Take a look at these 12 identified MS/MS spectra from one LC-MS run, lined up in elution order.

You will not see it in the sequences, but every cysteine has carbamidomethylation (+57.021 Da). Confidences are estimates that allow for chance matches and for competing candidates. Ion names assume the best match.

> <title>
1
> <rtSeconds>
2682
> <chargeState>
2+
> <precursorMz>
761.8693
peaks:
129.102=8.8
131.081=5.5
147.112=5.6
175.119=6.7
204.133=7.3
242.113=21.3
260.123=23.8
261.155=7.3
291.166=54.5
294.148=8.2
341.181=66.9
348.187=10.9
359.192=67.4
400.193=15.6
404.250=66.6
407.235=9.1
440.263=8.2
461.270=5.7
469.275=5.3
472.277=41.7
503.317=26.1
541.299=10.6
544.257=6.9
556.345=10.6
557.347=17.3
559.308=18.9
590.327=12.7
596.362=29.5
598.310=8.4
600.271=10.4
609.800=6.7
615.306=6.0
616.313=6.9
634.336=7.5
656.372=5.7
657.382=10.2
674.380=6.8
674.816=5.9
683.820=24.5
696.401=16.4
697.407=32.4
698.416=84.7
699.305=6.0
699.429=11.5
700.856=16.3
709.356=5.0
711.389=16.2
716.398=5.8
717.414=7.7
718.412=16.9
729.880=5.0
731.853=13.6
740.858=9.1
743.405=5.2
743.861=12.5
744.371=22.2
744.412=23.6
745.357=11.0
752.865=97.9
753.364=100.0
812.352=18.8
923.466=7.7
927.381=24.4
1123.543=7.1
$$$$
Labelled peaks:
* 175.12 = y1
* 400.19 = b4
* 440.26 = y4
* 596.36 = y5
* 600.27 = b6
* 674.82 = b13++
* 711.39 = y6
* 752.87 = p-H2O++
* 753.36 = p-NH3++
* 812.35 = b8
* 923.47 = y8
* 927.38 = b9
* 1123.54 = y10
Ranked matches: {"GRADAEPDDRPAPR": 0.90}

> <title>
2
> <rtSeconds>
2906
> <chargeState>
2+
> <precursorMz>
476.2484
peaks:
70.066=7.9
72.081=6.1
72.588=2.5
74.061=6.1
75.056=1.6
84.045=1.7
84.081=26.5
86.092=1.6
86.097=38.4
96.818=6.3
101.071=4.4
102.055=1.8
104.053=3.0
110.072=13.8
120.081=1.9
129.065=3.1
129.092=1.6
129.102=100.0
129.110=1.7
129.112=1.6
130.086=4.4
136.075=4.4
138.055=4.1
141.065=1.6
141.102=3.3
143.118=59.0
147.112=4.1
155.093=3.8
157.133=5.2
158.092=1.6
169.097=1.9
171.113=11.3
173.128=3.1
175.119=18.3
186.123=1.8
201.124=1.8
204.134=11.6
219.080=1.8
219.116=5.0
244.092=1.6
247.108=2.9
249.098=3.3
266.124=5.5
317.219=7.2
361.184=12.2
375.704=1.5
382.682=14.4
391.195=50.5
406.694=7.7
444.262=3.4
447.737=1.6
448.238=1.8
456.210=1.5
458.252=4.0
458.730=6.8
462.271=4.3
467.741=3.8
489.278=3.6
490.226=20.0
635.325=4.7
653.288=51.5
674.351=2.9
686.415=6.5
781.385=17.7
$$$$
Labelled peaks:
* 84.05 = Imm-E-H2O
* 84.08 = Imm-K-NH3
* 86.10 = Imm-L/I
* 102.06 = Imm-E
* 129.11 = Imm-R
* 136.08 = Imm-Y
* 143.12 = a2
* 158.09 = y1-NH3
* 171.11 = b2
* 175.12 = y1
* 361.18 = y3
* 382.68 = y6-NH3++
* 391.20 = y6++
* 444.26 = b4-H2O
* 447.74 = y7++
* 448.24 = y7++ isotope
* 462.27 = b4
* 490.23 = y4
* 653.29 = y5
* 781.39 = y6
Ranked matches: {"GIKYEGER": 0.99}

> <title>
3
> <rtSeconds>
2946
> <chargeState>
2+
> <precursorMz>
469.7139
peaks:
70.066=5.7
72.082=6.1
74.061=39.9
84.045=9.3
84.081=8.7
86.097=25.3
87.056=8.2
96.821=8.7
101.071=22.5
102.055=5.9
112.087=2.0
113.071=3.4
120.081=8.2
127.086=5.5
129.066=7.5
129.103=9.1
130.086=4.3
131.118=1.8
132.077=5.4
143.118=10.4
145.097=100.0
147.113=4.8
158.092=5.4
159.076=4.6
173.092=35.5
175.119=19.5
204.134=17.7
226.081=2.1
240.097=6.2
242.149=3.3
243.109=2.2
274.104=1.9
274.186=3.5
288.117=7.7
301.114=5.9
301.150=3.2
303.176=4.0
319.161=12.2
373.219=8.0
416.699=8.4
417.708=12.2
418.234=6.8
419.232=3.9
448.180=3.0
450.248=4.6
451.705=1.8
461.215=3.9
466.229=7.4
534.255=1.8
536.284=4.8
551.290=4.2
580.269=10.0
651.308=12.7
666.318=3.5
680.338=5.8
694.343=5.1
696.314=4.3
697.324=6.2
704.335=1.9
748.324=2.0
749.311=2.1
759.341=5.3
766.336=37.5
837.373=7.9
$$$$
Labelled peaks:
* 74.06 = a1
* 84.08 = Imm-K-NH3
* 87.06 = Imm-N
* 120.08 = Imm-F
* 129.10 = y1-H2O
* 130.09 = y1-NH3
* 145.10 = a2
* 147.11 = y1
* 173.09 = b2
* 204.13 = y2
* 288.12 = b3
* 301.11 = int DAN
* 301.15 = y3-H2O
* 319.16 = y3
* 448.18 = int DANF
* 466.23 = y4
* 580.27 = y5
* 651.31 = y6
* 748.32 = y7-H2O
* 749.31 = y7-NH3
* 766.34 = y7
* 837.37 = y8
Ranked matches: {"TADANFDGK": 0.99}

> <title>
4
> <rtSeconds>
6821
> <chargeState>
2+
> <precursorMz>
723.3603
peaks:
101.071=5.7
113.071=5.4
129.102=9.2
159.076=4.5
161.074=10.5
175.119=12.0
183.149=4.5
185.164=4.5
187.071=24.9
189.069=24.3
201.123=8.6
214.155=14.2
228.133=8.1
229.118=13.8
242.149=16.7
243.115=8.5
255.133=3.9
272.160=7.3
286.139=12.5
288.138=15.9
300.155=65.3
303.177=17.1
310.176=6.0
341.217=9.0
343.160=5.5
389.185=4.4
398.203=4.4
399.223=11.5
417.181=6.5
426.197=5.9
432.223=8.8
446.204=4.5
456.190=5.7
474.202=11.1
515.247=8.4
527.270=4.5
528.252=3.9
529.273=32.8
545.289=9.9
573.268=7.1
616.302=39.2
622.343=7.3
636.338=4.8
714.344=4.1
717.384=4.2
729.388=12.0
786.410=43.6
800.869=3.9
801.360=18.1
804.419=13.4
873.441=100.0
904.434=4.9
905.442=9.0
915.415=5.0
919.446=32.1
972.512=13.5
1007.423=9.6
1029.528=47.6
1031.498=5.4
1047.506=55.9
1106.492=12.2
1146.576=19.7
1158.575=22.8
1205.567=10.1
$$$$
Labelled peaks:
* 101.07 = Imm-Q
* 159.08 = a2
* 175.12 = y1
* 187.07 = b2
* 272.16 = a3
* 300.16 = b3
* 303.18 = y2
* 341.22 = int LVQ
* 343.16 = int VQD
* 399.22 = b4
* 432.22 = y3
* 515.25 = y9-H2O++
* 717.38 = y6
* 786.41 = y7-H2O
* 804.42 = y7
* 919.45 = y8
* 1047.51 = y9
* 1146.58 = y10
Ranked matches: {"DALVQDSTALEQR": 0.90}

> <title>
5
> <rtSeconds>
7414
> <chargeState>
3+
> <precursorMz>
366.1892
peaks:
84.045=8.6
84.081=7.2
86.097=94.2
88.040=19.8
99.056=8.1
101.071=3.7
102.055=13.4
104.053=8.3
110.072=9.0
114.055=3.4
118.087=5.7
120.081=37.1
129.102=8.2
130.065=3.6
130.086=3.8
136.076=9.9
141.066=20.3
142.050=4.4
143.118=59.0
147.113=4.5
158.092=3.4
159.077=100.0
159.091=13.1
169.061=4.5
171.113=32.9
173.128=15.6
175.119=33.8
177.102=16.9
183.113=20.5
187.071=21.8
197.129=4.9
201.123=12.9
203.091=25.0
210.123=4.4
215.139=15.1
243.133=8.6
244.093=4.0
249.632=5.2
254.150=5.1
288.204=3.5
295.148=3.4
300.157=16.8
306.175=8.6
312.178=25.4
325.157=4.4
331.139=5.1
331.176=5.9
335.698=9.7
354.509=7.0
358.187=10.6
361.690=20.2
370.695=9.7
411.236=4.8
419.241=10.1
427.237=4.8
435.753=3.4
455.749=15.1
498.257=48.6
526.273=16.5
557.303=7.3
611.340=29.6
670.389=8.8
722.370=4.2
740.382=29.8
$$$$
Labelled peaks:
* 84.05 = Imm-E-H2O
* 86.10 = Imm-L/I
* 88.04 = a1
* 102.06 = Imm-E
* 110.07 = Imm-H
* 143.12 = int GL-CO
* 158.09 = y1-NH3
* 159.08 = a2
* 159.09 = Imm-W
* 169.06 = b2-H2O
* 171.11 = int GL
* 175.12 = y1
* 187.07 = b2
* 215.14 = int LE-CO
* 243.13 = int LE
* 244.09 = b3
* 249.63 = y3++
* 295.15 = y2-NH3
* 300.16 = int GLE
* 306.18 = y4++
* 312.18 = y2
* 361.69 = y5-H2O++
* 370.70 = y5++
* 427.24 = y6++
* 455.75 = y7++
* 498.26 = y3
* 611.34 = y4
* 722.37 = y5-H2O
* 740.38 = y5
Ranked matches: {"DAGLEIWHR": 0.99}

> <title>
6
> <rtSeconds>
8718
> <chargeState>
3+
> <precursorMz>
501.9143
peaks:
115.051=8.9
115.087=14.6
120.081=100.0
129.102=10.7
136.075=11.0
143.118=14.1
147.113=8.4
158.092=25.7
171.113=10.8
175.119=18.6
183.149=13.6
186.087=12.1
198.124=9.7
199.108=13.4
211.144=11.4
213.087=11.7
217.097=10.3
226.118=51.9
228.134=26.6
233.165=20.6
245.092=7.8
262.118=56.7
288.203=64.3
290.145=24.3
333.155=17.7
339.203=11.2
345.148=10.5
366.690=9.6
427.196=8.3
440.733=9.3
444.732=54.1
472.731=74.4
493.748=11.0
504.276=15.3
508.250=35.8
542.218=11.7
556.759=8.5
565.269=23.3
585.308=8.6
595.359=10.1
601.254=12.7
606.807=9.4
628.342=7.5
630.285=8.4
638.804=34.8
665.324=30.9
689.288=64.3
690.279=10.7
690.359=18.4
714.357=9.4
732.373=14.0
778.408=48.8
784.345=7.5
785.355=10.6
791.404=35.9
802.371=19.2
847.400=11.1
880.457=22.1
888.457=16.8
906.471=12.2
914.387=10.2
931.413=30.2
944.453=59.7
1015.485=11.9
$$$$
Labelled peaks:
* 115.05 = b2
* 120.08 = Imm-F
* 129.10 = y1-H2O
* 136.08 = Imm-Y
* 147.11 = y1
* 228.13 = b3
* 333.16 = int FNA
* 366.69 = y5++
* 440.73 = y7-CH4SO++
* 472.73 = y7++
* 508.25 = y8++
* 556.76 = y9-NH3++
* 565.27 = y9++
* 585.31 = y4
* 606.81 = y10-CH4SO++
* 630.29 = y10-NH3++
* 638.80 = y10++
* 732.37 = y5
* 847.40 = y6
* 880.46 = y7-CH4SO
* 944.45 = y7
* 1015.49 = y8
Ranked matches: {"GGLFNAPDFYM[+15.9949]KK": 0.99}
Probable co-eluting peptide: LPTWTDIR [z=2] - y1 175.12, b2 211.14, y2 288.20, y4 504.28, y5 690.36, y6 791.40, y7 888.46

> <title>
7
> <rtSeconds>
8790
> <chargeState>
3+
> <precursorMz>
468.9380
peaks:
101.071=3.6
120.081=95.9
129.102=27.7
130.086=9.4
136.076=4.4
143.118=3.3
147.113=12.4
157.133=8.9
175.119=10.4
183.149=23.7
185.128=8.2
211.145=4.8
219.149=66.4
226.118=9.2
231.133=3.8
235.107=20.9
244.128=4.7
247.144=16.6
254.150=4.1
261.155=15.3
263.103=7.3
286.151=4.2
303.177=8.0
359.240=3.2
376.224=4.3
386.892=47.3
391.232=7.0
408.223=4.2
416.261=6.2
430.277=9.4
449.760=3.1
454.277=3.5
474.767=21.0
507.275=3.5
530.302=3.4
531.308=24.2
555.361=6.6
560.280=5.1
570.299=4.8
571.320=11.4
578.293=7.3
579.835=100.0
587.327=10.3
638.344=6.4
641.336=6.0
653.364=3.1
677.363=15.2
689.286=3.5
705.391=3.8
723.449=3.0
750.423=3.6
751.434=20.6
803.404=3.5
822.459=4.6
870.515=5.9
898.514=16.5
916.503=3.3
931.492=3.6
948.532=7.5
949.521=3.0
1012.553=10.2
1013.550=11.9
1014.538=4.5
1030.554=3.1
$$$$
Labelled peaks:
* 120.08 = Imm-F
* 129.10 = y1-H2O
* 130.09 = y1-NH3
* 147.11 = y1
* 183.15 = int PI-CO
* 211.15 = int PI
* 219.15 = a2
* 244.13 = y2-NH3
* 247.14 = b2
* 261.16 = y2
* 386.89 = y10+++
* 408.22 = y3
* 454.28 = int PISR
* 474.77 = y8++
* 531.31 = y9++
* 571.32 = y10-NH3++
* 579.84 = y10++
* 653.36 = y11++
* 705.39 = y6
* 931.49 = y8-NH3
* 948.53 = y8
Ranked matches: {"VFPISRPSLFNK": 0.99}

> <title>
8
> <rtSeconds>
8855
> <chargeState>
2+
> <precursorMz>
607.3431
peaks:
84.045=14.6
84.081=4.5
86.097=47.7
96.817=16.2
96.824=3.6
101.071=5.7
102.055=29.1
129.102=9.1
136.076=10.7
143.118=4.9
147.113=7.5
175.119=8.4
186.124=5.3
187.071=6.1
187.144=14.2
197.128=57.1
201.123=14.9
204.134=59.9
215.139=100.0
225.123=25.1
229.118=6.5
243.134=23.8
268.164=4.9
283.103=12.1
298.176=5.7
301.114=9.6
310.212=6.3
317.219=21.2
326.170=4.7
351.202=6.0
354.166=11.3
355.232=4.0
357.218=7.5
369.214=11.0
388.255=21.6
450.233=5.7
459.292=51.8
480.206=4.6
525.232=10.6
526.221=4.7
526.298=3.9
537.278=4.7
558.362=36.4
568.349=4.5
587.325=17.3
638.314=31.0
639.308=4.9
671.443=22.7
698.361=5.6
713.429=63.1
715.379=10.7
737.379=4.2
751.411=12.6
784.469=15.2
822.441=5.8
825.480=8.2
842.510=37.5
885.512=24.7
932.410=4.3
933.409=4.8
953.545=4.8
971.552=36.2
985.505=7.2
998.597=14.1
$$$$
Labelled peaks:
* 84.05 = Imm-E-H2O
* 84.08 = Imm-K-NH3
* 86.10 = Imm-L/I
* 102.06 = a1
* 129.10 = y1-H2O
* 147.11 = y1
* 186.12 = y2-H2O
* 187.07 = int EG
* 204.13 = y2
* 215.14 = a2
* 225.12 = b2-H2O
* 243.13 = b2
* 283.10 = int EGN-H2O
* 301.11 = int EGN
* 317.22 = y3
* 354.17 = b3-H2O
* 355.23 = int LVAA
* 388.26 = y4
* 459.29 = y5
* 525.23 = b5-H2O
* 558.36 = y6
* 638.31 = b6-H2O
* 671.44 = y7
* 737.38 = b7-H2O
* 825.48 = y9-NH3
* 842.51 = y9
* 953.55 = y10-H2O
* 971.55 = y10
Ranked matches: {"ELEGNLVAAIGK": 0.99}

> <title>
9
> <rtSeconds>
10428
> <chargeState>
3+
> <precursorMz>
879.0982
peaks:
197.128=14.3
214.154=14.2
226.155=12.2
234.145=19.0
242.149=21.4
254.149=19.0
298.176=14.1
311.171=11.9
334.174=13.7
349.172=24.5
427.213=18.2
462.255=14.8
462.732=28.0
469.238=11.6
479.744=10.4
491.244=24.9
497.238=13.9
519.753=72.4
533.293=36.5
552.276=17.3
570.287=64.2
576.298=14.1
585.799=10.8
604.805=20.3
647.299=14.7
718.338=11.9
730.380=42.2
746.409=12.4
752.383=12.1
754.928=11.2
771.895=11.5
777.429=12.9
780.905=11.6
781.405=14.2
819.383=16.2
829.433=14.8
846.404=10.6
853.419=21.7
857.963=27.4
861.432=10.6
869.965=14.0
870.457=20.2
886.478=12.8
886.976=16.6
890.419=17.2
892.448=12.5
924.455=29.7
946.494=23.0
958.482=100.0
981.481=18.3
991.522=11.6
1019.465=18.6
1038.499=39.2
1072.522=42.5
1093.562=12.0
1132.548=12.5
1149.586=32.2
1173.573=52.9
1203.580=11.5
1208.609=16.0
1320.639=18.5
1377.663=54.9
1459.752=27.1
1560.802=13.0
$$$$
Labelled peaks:
* 214.15 = a2
* 242.15 = b2
* 585.80 = b10++
* 647.30 = y6
* 718.34 = y7
* 752.38 = b13++
* 819.38 = y8
* 890.42 = y9
* 1019.47 = y10
* 1132.55 = y11
* 1203.58 = y12
Ranked matches: {"IQVPFRDGEQVYAIEATAADGEQK": 0.90}
Probable co-eluting peptide: VPTPNVSAVDLTFGPSR [z=2] - b2 197.13, b3 298.18, y7 777.43, y8 892.45, y9 991.52, y11 1149.59, y14 1459.75, y15 1560.80

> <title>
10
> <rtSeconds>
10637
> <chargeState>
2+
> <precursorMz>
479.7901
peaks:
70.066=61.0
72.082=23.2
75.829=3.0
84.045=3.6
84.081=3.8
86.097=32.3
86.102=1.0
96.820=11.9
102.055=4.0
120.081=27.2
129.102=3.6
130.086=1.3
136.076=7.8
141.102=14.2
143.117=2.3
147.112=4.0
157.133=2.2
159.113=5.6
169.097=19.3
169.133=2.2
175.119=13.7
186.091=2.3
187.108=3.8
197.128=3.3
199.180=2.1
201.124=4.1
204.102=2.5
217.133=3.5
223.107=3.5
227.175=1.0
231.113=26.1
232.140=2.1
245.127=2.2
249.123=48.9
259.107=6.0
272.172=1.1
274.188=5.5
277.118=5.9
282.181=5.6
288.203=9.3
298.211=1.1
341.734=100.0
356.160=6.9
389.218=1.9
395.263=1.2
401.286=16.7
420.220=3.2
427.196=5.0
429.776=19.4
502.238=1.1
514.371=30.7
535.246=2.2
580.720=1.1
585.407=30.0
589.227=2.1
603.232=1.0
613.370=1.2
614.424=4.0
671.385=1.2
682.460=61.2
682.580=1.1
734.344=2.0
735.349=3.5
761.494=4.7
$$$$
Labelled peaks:
* 70.07 = Imm-P
* 84.05 = Imm-E-H2O
* 86.10 = Imm-L/I
* 102.06 = a1
* 120.08 = Imm-F
* 141.10 = int PA-CO
* 169.10 = int PA
* 175.12 = y1
* 199.18 = int LL-CO
* 217.13 = int FP-CO
* 227.18 = int LL
* 245.13 = int FP
* 249.12 = a2
* 259.11 = b2-H2O
* 277.12 = b2
* 282.18 = int PAL
* 288.20 = y2
* 298.21 = int ALL
* 341.73 = y6++
* 356.16 = b3-H2O
* 395.26 = int PALL
* 401.29 = y3
* 427.20 = b4-H2O
* 514.37 = y4
* 585.41 = y5
* 682.46 = y6
Ranked matches: {"EFPALLLR": 0.99}

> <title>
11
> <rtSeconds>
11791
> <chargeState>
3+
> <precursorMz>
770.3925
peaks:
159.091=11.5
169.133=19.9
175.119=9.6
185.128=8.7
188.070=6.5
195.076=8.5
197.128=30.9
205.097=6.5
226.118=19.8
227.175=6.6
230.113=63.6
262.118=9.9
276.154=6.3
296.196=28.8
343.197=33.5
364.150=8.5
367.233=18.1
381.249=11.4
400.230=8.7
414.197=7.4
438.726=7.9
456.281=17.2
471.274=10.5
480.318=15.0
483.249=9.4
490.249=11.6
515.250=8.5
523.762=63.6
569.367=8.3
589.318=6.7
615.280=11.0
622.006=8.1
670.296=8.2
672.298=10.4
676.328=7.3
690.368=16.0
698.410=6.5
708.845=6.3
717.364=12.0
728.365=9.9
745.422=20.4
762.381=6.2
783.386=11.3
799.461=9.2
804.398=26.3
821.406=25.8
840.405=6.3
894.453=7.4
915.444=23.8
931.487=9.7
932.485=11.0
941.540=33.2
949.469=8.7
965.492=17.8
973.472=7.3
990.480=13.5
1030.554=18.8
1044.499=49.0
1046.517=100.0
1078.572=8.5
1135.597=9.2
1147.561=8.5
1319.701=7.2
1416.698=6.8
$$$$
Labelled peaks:
* 230.11 = b2
* 276.15 = y2
* 343.20 = b3
* 364.15 = int TFD
* 456.28 = b4
* 490.25 = y4
* 515.25 = y9-NH3++
* 523.76 = y9++
* 569.37 = b5
* 589.32 = y5
* 672.30 = int PQMTVD
* 690.37 = y6
* 698.41 = b6
* 799.46 = b7
* 821.41 = y7
* 949.47 = y8
* 1046.52 = y9
* 1147.56 = y10
Ranked matches: {"TQLILETFDTTPQMTVDVEK": 0.99}

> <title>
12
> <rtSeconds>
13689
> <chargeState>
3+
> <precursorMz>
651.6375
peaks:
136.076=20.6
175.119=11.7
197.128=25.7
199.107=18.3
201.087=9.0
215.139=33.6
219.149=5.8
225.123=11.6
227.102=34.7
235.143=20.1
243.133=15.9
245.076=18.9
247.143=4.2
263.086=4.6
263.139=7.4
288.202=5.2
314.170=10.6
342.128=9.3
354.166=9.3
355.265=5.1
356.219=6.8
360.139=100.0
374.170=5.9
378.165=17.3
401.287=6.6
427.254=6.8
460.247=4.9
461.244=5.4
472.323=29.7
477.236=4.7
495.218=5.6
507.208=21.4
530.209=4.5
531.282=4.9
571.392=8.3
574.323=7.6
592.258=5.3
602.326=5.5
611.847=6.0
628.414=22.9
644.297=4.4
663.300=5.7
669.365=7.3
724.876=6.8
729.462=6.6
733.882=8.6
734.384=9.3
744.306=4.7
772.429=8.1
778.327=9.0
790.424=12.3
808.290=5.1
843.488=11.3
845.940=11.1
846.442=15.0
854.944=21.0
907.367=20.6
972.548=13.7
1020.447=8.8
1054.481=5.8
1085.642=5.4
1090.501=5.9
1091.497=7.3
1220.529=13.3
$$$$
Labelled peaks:
* 136.08 = Imm-Y
* 235.14 = a2
* 245.08 = y2-H2O
* 263.09 = y2
* 263.14 = b2
* 314.17 = int ELA
* 342.13 = y3-H2O
* 356.22 = int ELL
* 360.14 = y3
* 374.17 = int FPE
* 378.17 = b3
* 427.25 = int LAEL
* 477.24 = b4
* 507.21 = y4
* 592.26 = b5
* 663.30 = b6
* 778.33 = b7
* 907.37 = b8
* 1020.45 = b9
* 1091.50 = b10
* 1220.53 = b11
Ranked matches: {"VYDVDADELAELLFPED": 0.99}
Probable co-eluting peptide: EIELEDHIENTGVALIR [z=3] - y1 175.12, b2 243.13, y2 288.20, y3 401.29, y4 472.32, y5 571.39, y6 628.41, y7 729.46, y9 972.55

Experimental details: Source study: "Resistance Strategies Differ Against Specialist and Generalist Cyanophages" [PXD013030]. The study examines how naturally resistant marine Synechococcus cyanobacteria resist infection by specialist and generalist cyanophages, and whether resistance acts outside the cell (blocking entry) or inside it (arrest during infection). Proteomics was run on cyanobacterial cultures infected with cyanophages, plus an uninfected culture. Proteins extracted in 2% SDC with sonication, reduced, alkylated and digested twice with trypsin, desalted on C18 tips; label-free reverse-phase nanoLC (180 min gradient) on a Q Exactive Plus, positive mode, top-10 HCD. Experimental condition: organism: Synechococcus; treatment: uninfected. Protein digestion was performed with trypsin. Fragmentation used: HCD.